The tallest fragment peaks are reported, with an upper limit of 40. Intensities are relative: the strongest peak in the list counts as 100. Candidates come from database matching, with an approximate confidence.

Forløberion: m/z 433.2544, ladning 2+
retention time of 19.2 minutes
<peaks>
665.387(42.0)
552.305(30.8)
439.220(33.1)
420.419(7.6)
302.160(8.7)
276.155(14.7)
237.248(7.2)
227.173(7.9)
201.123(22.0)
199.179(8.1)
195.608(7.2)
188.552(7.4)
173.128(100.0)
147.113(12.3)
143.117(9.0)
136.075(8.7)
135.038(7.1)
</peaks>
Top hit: SILLYEK (confident)
Modified residues: none; Bond coverage: 5 of 6; Protein: F420-0--gamma-glutamyl ligase (CPZ25_014075, A0A4P9CC25); Position in protein: 186-192; Neutral mass: 864.494 Da
Peak identities:
| m/z | ion |
|---|---|
| 147.11 | y1 +K |
| 276.16 | y2 +E |
| 439.22 | y3 +Y |
| 552.31 | y4 +L |
| 665.39 | y5 +L |
| 201.12 | b2 +SI |
| 173.13 | a2 |
| 199.18 | int(IL-CO) |
| 227.17 | int(IL) |
| 136.08 | immonium Y |

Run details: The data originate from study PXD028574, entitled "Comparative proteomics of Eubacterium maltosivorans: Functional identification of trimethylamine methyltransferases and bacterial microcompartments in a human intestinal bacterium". Organism(s): Eubacterium maltosivorans. The sample: material: cells; medium: basal medium with 2.5 g/L peptone and 2.5 g/L yeast extract; time: late exponential phase. The digesting enzyme was trypsin. Tandem mass spectra were obtained on Orbitrap Exploris 480 by means of HCD fragmentation.